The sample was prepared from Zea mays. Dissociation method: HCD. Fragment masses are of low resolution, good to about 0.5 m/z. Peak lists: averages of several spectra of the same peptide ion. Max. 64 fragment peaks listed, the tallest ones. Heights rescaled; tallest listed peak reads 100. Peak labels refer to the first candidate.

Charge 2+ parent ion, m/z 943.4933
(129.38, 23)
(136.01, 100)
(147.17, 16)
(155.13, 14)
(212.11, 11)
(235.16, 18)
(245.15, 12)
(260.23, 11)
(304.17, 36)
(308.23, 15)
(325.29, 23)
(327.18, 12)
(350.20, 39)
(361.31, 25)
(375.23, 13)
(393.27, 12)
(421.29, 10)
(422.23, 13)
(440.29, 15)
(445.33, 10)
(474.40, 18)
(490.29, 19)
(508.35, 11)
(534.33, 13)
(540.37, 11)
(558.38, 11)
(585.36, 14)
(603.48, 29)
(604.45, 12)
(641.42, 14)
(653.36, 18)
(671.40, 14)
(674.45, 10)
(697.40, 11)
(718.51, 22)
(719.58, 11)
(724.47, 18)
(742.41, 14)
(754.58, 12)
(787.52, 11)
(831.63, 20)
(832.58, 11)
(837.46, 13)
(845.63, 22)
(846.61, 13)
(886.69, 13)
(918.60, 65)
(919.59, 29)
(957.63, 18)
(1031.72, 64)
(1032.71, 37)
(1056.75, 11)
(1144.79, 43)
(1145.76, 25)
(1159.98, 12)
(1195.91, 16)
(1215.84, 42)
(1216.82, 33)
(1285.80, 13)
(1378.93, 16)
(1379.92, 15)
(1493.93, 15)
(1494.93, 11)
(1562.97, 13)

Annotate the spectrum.
136.01 = imm. Y, 147.17 = y1, 260.23 = y2, 304.17 = b3-H2O, 361.31 = y3, 375.23 = b4-H2O, 393.27 = b4, 474.40 = y4, 490.29 = b5-H2O, 508.35 = b5, 603.48 = y5, 604.45 = y5 isotope, 653.36 = b6-H2O, 671.40 = b6, 718.51 = y6, 719.58 = y6 isotope, 724.47 = b7-H2O, 742.41 = b7, 831.63 = y7, 832.58 = y7 isotope, 837.46 = b8-H2O, 918.60 = y8, 919.59 = y8 isotope, 1031.72 = y9, 1032.71 = y9 isotope, 1144.79 = y10, 1145.76 = y10 isotope, 1215.84 = y11, 1216.82 = y11 isotope, 1378.93 = y12, 1379.92 = y12 isotope, 1493.93 = y13, 1494.93 = y13 isotope

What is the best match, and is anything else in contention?
GTYADYAILSLDELTLK, 0.99

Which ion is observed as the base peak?
You are looking at imm. Y at m/z 136.01, which corresponds to the immonium ion of tyrosine.

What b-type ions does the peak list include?
b4, b5, b6 and b7.